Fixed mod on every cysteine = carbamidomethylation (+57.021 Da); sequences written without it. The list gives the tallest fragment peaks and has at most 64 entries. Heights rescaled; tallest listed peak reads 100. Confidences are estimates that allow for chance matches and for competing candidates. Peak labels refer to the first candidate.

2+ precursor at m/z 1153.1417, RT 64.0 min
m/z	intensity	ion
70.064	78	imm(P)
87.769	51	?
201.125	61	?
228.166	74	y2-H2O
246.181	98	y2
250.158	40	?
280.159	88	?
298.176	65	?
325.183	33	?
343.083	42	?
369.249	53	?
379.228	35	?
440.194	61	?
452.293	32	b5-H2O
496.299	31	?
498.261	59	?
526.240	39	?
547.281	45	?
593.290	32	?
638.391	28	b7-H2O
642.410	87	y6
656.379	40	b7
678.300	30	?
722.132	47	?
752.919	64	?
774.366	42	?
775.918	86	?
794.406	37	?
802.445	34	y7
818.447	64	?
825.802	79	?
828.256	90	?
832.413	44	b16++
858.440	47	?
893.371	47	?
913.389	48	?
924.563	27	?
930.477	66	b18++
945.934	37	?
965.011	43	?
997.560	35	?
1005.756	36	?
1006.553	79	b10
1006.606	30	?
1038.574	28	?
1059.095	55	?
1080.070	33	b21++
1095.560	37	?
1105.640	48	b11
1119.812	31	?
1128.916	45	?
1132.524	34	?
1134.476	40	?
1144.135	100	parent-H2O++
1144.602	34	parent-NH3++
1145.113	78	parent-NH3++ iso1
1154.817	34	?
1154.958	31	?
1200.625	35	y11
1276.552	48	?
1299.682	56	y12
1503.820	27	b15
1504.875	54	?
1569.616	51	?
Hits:
- VILGSVSNHVVNNGLCPVTVVK, 90%
Molecular formula: C101H173N29O30S
Error: +2.8 ppm
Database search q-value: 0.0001
Precursor neutral mass: 2304.269 Da
Residues whose order the peaks leave open: V1-S7, N8-V10, N12-L15, P17-V18, T19-V20

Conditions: Organism: Morus alba. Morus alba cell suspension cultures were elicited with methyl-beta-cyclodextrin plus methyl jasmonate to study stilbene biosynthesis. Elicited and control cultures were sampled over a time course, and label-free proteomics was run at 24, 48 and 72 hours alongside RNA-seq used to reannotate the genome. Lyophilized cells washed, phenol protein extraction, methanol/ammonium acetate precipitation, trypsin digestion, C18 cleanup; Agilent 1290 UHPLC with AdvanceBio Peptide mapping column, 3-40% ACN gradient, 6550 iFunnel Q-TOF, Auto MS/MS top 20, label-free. The peptides come from proteins digested with trypsin. Acquired on 6550 iFunnel Q-TOF LC/MS with CID.